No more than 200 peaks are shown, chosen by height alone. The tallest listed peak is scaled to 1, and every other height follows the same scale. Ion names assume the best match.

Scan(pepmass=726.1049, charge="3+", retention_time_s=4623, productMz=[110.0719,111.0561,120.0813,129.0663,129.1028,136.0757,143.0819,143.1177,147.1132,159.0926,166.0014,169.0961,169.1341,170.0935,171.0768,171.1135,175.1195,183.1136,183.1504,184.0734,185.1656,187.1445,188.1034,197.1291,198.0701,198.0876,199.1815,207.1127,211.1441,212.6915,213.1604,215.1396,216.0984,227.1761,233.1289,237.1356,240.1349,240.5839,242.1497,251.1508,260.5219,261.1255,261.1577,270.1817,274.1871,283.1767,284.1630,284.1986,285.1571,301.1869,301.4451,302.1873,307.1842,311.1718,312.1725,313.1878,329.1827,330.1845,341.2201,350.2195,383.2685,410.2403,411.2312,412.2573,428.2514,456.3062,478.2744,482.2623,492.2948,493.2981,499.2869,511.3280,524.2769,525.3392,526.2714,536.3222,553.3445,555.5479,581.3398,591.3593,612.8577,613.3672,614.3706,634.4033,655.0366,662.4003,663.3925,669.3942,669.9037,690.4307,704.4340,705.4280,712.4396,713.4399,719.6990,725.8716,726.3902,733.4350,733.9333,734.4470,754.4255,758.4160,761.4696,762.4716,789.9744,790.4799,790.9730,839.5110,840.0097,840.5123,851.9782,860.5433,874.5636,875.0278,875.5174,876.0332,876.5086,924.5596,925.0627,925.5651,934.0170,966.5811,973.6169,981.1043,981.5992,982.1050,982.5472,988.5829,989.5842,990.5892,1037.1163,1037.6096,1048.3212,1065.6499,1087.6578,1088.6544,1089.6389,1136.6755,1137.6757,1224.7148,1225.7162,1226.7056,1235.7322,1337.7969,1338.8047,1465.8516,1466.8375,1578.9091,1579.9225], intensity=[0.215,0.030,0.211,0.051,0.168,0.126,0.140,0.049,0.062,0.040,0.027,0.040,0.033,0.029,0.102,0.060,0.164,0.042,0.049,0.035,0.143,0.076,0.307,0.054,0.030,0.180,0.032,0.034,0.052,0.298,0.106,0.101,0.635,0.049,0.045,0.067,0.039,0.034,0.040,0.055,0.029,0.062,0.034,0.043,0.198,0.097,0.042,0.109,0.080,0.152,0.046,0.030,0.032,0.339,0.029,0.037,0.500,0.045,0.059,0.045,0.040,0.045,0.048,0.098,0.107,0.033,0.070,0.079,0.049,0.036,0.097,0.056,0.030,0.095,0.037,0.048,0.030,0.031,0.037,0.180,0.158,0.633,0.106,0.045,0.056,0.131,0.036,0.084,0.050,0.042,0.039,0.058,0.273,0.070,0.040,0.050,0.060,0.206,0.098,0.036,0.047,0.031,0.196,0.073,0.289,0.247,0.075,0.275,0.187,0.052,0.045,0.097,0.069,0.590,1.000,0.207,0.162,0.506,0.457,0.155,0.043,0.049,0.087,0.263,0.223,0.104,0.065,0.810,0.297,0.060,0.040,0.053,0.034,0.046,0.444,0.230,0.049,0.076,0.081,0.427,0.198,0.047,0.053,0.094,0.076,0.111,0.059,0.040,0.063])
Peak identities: 110.07 -> Imm-H | 129.07 -> int(GA) | 136.08 -> Imm-Y | 143.12 -> int(VA-28) | 169.13 -> int(VP-28) | 171.11 -> int(VA) | 175.12 -> y1 | 183.15 -> int(PL-28) | 185.17 -> int(LV-28) | 187.14 -> int(TL-28) | 188.10 -> a2 | 197.13 -> int(VP) | 198.09 -> b2-18 | 211.14 -> int(PL) | 213.16 -> int(LV) | 215.14 -> int(TL) | 216.10 -> b2 | 237.14 -> int(HV) | 242.15 -> int(LGA) | 251.15 -> int(LH) | 270.18 -> int(VAV) | 274.19 -> y2 | 284.20 -> int(LVA) | 301.19 -> a3 | 302.19 -> a3+i | 307.18 -> y5^2 | 311.17 -> b3-18 | 312.17 -> b3-18+i | 329.18 -> b3 | 330.18 -> b3+i | 341.22 -> int(AVLG) | 350.22 -> int(LHV) | 383.27 -> int(LVAV) | 410.24 -> b4-18 | 428.25 -> b4 | 482.26 -> b5-17 | 499.29 -> b5 | 536.32 -> b11-18^2 | 612.86 -> y10^2 | 613.37 -> y5 | 614.37 -> y5+i | 669.39 -> y11^2 | 712.44 -> y6 | 713.44 -> y6+i | 733.44 -> y13^2 | 733.93 -> y13^2+i | 789.97 -> y14^2 | 790.48 -> y14^2+i | 839.51 -> b9 | 840.51 -> b9+i | 875.03 -> y16^2 | 924.56 -> y17^2 | 925.06 -> y17^2+i | 925.57 -> y17^2+2i | 981.10 -> y18^2 | 981.60 -> y18^2+i | 982.11 -> y18^2+2i | 988.58 -> y8 | 989.58 -> y8+i | 990.59 -> y8+2i | 1087.66 -> y9 | 1088.65 -> precursor^2 | 1089.64 -> b11 | 1224.71 -> y10 | 1225.72 -> y10+i | 1337.80 -> y11 | 1338.80 -> y11+i | 1465.85 -> y13
Possible peptides:
1. NTLVAVLGALHVLYVPLEVR | high, 90%
Modifications: none
Chemical formula: C102H170N26O26
Theoretical neutral mass: 2175.2780 Da
Precursor error: +6.8 ppm
Backbone bonds with an ion: 14 of 19
Protein match: Uncharacterized protein LOC767682 (sb:cb283, Q08CQ0)
Residues: 120-139
Protein's organism: Danio rerio
Precursor neutral mass: 2175.293 Da

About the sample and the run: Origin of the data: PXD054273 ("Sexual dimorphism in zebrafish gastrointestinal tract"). Sample species: Danio rerio. Recorded for this sample: material: gastrointestinal tract. The sample was digested using trypsin. Spectra were acquired by HCD fragmentation; the instrument was Q Exactive HF.